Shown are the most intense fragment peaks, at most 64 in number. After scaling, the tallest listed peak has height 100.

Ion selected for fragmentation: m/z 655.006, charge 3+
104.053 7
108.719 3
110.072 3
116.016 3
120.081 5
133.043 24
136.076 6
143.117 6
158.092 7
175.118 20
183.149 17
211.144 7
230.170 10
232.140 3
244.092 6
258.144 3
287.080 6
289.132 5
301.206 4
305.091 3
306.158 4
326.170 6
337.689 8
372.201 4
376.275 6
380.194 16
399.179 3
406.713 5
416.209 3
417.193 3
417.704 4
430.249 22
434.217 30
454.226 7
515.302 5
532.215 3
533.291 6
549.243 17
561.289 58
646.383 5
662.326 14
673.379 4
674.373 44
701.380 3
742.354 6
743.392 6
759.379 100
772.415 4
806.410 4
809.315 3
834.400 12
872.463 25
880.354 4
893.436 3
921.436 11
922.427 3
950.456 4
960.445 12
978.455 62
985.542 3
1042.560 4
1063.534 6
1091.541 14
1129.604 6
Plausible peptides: {"(tmt)-AEMIC(cam)SGILPIDQMR": "almost certain, 99%"}
Formula: C80[13C]4H144N21[15N]O25S3
Monoisotopic mass: 1961.9940 Da
Intensity explained: 86%
Backbone bonds with an ion: 14 of 14
Protein: Large subunit GTPase 1 homolog (LSG1, Q5ZJD3)
Position in protein: 446-460
Protein's organism: Gallus gallus
Measured neutral mass: 1961.996 Da
Residues the ladder does not order: none
Marked peaks: 104.053 -> immonium M, 133.043 -> immonium C(cam), 158.092 -> y1-NH3, 175.118 -> y1, 183.149 -> int(LP-CO), 211.144 -> int(LP), 230.170 -> cleaved tag, 244.092 -> int(DQ), 258.144 -> int(SGI), 287.080 -> int(C(cam)SG-H2O), 289.132 -> y2-NH3, 301.206 -> b1, 305.091 -> int(C(cam)SG), 306.158 -> y2, 326.170 -> int(PID), 380.194 -> y6++, 416.209 -> y3-H2O, 417.193 -> y3-NH3, 430.249 -> b2, 434.217 -> y3, 454.226 -> int(PIDQ), 532.215 -> y4-NH3, 533.291 -> a3, 549.243 -> y4, 561.289 -> b3, 662.326 -> y5, 674.373 -> b4, 742.354 -> y6-NH3, 759.379 -> y6, 806.410 -> a5, 834.400 -> b5, 872.463 -> y7, 893.436 -> a6, 921.436 -> b6, 950.456 -> a7, 960.445 -> b7-H2O, 978.455 -> b7, 985.542 -> y8, 1042.560 -> y9, 1091.541 -> b8, 1129.604 -> y10

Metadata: In terms of species, the sample is from Gallus gallus. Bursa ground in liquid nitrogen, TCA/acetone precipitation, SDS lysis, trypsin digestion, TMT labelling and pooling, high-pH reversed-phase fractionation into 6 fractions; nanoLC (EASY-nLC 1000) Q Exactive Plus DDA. Sample details: strain: specific-pathogen-free chicken; material: bursa of Fabricius; fraction: 5. The protease here was trypsin. Measured on Q Exactive Plus (HCD).